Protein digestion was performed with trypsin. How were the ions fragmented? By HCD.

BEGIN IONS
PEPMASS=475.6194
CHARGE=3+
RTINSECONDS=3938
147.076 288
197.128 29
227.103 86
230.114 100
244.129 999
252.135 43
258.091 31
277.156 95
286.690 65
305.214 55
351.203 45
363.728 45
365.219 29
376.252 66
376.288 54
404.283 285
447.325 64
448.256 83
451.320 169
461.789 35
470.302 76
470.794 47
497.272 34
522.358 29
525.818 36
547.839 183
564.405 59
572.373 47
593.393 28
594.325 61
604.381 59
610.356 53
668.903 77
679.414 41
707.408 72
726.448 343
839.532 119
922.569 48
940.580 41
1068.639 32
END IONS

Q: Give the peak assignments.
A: 147.076 y1; 244.129 y2; 404.283 b1; 572.373 b3; 726.448 b5; 839.532 b6; 940.580 b7; 1068.639 b8; 227.103 y2-NH3; 922.569 b7-H2O; 376.288 a1; 447.325 a2; 230.114 internal TQ; 252.135 internal PPG; 365.219 internal PPGL; 497.272 internal PGLTQ; 594.325 internal PPGLTQ; 610.356 internal PGLTQI; 305.214 tag ion

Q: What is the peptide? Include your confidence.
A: [TMTpro]-VAPPGLTQIPQ (firm, 99%)

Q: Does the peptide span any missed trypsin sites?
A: Count: 0.

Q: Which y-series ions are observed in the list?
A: y1 and y2.

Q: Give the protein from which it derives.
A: Sodium/potassium-transporting ATPase subunit beta-1 (Atp1b1, P14094), residues 72 to 82.

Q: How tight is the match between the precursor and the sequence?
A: The m/z should be 475.6193 in theory, so the error is +0.3 ppm.